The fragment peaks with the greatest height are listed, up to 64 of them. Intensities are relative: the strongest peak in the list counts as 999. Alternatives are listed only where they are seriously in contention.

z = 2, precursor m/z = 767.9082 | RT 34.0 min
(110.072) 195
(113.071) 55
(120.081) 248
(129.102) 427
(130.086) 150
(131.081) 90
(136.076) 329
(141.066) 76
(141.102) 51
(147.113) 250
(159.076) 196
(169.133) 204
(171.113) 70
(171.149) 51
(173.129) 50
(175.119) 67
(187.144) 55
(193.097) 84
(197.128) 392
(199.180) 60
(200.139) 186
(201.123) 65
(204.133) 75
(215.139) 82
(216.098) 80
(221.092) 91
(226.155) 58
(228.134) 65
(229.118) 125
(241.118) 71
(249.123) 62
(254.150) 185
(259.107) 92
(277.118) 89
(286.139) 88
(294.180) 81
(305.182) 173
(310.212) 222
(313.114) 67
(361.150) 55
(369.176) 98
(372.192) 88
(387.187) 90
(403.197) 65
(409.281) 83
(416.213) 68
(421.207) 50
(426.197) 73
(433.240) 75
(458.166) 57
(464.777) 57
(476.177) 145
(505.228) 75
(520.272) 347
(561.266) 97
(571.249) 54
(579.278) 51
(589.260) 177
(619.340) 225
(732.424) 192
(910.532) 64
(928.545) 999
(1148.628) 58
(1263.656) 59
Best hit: GTLN[Deamidated]GYPVIVSQTGK
Probability correct: 0.99
Could also be: none
Chemical formula: C68H111N17O23 | Calculated monoisotopic mass: 1533.8039 Da | Share of listed intensity explained: 72% | Backbone bonds with an ion: 11 of 14 | From protein: Exported protein (VSAL_II0383, B6ER07) | Protein positions: 73-87 | Species: Aliivibrio salmonicida | Neutral mass: 1533.802 Da
Ions assigned: y1-H2O = 129.102 | y1-NH3 = 130.086 | a2 = 131.081 | immonium Y = 136.076 | b2-H2O = 141.066 | y1 = 147.113 | b2 = 159.076 | int PV-CO = 169.133 | int TL-CO = 187.144 | int GY-CO = 193.097 | int PV = 197.128 | int LN[Deamidated]-CO = 201.123 | y2 = 204.133 | int TL = 215.139 | int SQ = 216.098 | int GY = 221.092 | int LN[Deamidated] = 229.118 | b3-H2O = 254.150 | int LN[Deamidated]G = 286.139 | y3 = 305.182 | int PVI = 310.212 | b4-H2O = 369.176 | b4 = 387.187 | int PVIV = 409.281 | y4-NH3 = 416.213 | b5-H2O = 426.197 | y4 = 433.240 | y9^2+ = 464.777 | y5 = 520.272 | b6-H2O = 589.260 | y6 = 619.340 | y7 = 732.424 | y9-H2O = 910.532 | y9 = 928.545 | y11 = 1148.628 | y12 = 1263.656

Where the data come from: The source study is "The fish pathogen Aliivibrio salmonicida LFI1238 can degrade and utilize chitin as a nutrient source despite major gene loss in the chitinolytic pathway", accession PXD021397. The specimen is from Aliivibrio salmonicida LFI1238. Conditions of this sample: strain: LFI1238; medium: minimal medium with 1% beta-chitin as sole carbon source; time: mid-exponential phase. Peptides were produced with trypsin as the protease. The instrument was Q Exactive, and the fragmentation method was HCD.